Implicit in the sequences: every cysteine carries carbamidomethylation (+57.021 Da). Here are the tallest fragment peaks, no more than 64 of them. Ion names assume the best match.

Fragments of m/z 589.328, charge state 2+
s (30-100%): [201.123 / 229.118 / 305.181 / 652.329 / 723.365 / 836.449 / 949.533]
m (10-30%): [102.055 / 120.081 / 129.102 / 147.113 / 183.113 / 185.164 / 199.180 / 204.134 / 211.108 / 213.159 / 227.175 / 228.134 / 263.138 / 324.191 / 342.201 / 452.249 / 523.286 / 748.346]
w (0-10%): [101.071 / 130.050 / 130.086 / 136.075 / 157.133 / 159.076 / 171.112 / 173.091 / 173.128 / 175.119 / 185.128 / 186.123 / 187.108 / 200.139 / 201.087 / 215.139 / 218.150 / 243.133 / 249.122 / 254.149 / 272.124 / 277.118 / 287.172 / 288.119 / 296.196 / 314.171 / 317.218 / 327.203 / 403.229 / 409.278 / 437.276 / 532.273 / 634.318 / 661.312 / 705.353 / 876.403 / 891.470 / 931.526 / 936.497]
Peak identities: y1 +K 147.113 | y2 +G 204.134 | y3 +T 305.181 | y4 +F 452.249 | y5 +A 523.286 | y6 +E 652.329 | y7 +A 723.365 | y8 +L 836.449 | y9 +L 949.533 | b2 +EV 229.118 | b3 +L 342.201 | y1-H2O 129.102 | y1-NH3 130.086 | y2-H2O 186.123 | y2-NH3 187.108 | y3-H2O 287.172 | y6-H2O 634.318 | y7-H2O 705.353 | y9-H2O 931.526 | b2-H2O 211.108 | b3-H2O 324.191 | b4-H2O 437.276 | a1 102.055 | a2 201.123 | int. LA-CO 157.133 | int. TG 159.076 | int. AE-CO 173.091 | int. LA 185.128 | int. VL-CO 185.164 | int. LL-CO 199.180 | int. AE 201.087 | int. VL 213.159 | int. LL 227.175 | int. FT 249.122 | int. AEA 272.124 | int. LAE 314.171 | Imm-F 120.081
Possible identities:
1) EVLLAEAFTGK - 0.99
Modifications: none; Elemental formula: C54H88N12O17; Calculated mass: 1176.6390 Da; Matched intensity: 81%; Backbone bonds with an ion: 9 of 10; Protein: Uncharacterized protein (Mp_4g05140, A0AAF6B6J3); Location: 885-895; Stretches of unproven order: E1-V2

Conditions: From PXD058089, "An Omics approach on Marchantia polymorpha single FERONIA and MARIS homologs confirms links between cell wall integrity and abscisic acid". This sample is of Marchantia polymorpha origin. Sample details: run type: fraction series; material: thallus with rhizoids; pooled conditions: Tak-1, Tak-2, Mpfer-1, Mpmri-1; extract: strong cation exchange fractionation; fraction: SCX fraction 5. The peptides come from proteins digested with trypsin. The instrument was Q Exactive Plus, and the fragmentation method was HCD.